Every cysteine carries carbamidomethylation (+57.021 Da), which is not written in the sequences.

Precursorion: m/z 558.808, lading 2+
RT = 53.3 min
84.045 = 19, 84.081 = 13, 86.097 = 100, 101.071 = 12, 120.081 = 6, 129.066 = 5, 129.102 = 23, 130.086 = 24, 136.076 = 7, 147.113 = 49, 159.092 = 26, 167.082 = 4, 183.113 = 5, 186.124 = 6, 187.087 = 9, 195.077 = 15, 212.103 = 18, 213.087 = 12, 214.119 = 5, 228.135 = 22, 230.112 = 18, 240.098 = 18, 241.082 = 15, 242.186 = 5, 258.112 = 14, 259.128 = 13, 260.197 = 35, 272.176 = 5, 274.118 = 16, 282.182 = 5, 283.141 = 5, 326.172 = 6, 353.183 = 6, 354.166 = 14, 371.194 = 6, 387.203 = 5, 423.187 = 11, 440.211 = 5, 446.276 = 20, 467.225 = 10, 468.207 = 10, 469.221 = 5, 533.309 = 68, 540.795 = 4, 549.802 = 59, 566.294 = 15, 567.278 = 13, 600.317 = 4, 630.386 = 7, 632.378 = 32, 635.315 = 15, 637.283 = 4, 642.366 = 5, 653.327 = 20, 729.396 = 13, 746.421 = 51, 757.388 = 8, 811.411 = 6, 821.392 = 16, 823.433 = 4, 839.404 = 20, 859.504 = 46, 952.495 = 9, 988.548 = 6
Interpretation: QELNVSWLK
Conf.: 0.99
Mods: none
Calculated monoisotopic mass: 1115.5975 Da
Intensity explained: 80%
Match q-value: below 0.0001
Protein match: choline-phosphate cytidylyltransferase (SMACR_06307, A0A8S8ZWH1)
Residues: 340-348
Organism: Sordaria macrospora
Measured neutral mass: 1115.601 Da
Order not shown by the fragments: none
Annotated peaks: 84.045: Imm-E-H2O; 84.081: Imm-K-NH3; 86.097: Imm-L/I; 101.071: a1; 129.102: y1-H2O; 130.086: y1-NH3; 147.113: y1; 159.092: Imm-W; 186.124: NV-CO internal; 214.119: NV internal; 228.135: LN internal; 230.112: a2; 240.098: b2-H2O; 241.082: b2-NH3; 242.186: y2-H2O; 258.112: b2; 260.197: y2; 274.118: SW internal; 353.183: b3-H2O; 354.166: b3-NH3; 371.194: b3; 387.203: SWL internal; 446.276: y3; 467.225: b4-H2O; 468.207: b4-NH3; 533.309: y4; 549.802: p-H2O++; 566.294: b5-H2O; 567.278: b5-NH3; 632.378: y5; 653.327: b6-H2O; 729.396: y6-NH3; 746.421: y6; 839.404: b7-H2O; 859.504: y7; 952.495: b8-H2O; 988.548: y8

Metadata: Species of origin: Sordaria macrospora. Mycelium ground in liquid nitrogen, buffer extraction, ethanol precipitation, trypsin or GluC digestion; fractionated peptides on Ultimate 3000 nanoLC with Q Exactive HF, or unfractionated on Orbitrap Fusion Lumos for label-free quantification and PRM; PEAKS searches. Sample details: strain: R19027 (wild type); genotype: wild type; genome: PRJNA391581; material: mycelium; time: 7 days; medium: BMM liquid medium; method: trypsin digestion, pH 8. Digest: trypsin.